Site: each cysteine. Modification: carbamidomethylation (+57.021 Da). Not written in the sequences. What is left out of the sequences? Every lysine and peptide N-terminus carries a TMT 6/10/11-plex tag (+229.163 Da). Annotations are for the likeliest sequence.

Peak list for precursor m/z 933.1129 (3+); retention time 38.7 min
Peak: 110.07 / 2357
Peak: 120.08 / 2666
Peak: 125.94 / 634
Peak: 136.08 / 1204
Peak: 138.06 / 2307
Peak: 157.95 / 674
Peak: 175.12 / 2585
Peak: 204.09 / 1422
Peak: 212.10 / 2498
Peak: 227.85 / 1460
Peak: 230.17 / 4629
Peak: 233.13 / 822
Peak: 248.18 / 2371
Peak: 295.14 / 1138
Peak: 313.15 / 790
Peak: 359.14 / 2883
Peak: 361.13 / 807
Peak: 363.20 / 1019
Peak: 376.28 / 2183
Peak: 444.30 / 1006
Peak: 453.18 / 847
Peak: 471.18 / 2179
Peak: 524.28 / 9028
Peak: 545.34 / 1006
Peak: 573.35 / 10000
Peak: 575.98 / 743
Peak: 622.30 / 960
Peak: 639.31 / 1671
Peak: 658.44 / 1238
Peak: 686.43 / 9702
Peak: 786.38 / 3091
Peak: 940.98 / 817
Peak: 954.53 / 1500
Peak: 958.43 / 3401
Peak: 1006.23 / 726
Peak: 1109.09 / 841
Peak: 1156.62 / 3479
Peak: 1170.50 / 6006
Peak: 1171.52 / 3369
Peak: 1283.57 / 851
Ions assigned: imm. F at 120.08, imm. Y at 136.08, y1 at 175.12, PN internal at 212.10, intact tag at 230.17, PNM(ox) internal at 359.14, b2 at 444.30, PGNSD internal at 471.18, y4 at 524.28, a3 at 545.34, b3 at 573.35, y5 at 639.31, a4 at 658.44, b4 at 686.43, y6 at 786.38, b7 at 954.53, y8 at 958.43, y10 at 1170.50
Interpretation: TLEIPGNSDPNM(ox)IPDGDFN(deam)SYVR
Estimated probability: 75%
Not ruled out: TLEIPGNSDP(ox)NMIPDGDFN(deam)SYVR (confidence 20%)

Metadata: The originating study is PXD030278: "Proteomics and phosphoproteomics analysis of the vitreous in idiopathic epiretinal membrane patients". Sample source (organism): Homo sapiens. Experimental condition: material: vitreous humor. Proteins were proteolysed with trypsin. Recorded with HCD fragmentation (instrument: Orbitrap Exploris 480).